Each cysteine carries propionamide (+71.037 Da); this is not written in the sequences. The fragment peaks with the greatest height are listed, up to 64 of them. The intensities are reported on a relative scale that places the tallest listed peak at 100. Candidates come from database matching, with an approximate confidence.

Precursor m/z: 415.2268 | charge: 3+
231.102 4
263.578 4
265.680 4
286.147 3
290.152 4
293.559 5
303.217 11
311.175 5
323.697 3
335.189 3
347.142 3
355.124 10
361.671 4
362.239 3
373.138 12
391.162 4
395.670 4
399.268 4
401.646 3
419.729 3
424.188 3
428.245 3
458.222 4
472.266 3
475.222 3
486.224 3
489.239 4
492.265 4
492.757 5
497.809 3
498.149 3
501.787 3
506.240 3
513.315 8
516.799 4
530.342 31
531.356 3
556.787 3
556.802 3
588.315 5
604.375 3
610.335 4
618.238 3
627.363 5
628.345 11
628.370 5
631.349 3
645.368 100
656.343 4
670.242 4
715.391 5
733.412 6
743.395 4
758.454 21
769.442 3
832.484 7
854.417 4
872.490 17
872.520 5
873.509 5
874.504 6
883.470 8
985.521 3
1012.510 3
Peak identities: 645.37 = y5, 530.34 = y4, 758.45 = y6, 872.49 = y7, 373.14 = EEN internal, 303.22 = y2, 628.35 = y5-NH3, 355.12 = EEN-H2O internal, 513.32 = y4-NH3, 627.36 = y5-H2O, 492.76 = y8-NH3++, 458.22 = a4, 492.27 = y8-H2O++, 399.27 = y3-NH3, 428.25 = y7-NH3++, 556.79 = y9-H2O++, 486.22 = b4
Sequence: LEENIDNIKR [very strong]
PTMs: none
Error: +1.4 ppm
Bonds covered: 5 of 9
Protein's organism: Homo sapiens
Measured neutral mass: 1242.659 Da

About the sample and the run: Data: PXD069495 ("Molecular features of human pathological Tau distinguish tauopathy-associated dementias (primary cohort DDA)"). This one is from Homo sapiens. Sample details: material: cerebral cortex; clinical group: Alzheimer disease; extract: sarkosyl-insoluble fraction. The digestion used trypsin. Data were collected on timsTOF Pro.